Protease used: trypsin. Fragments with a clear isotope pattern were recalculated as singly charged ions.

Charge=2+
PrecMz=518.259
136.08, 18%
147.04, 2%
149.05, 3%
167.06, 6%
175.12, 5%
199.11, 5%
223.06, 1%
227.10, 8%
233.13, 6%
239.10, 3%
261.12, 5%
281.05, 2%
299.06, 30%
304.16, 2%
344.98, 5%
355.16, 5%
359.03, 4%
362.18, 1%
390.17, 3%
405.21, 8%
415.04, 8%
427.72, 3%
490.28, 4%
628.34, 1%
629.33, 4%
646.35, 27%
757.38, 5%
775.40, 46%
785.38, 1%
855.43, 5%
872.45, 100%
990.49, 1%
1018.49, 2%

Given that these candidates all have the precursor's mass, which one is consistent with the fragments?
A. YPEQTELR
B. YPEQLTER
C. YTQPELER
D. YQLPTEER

Selected: B, YPEQLTER. b and y ions with a match: 6 for A, 8 for B, 3 for C and 4 for D.

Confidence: very strong, 99%
Annotation: {"Y immonium": 136.08, "y1": 175.12, "PE-CO internal": 199.11, "PE internal": 227.10, "a2": 233.13, "b2": 261.12, "y2": 304.16, "PEQ internal": 355.16, "b3": 390.17, "y3": 405.21, "y7-H2O++": 427.72, "y5-H2O": 628.34, "y5-NH3": 629.33, "y5": 646.35, "y6-H2O": 757.38, "y6": 775.40, "y7-NH3": 855.43, "y7": 872.45}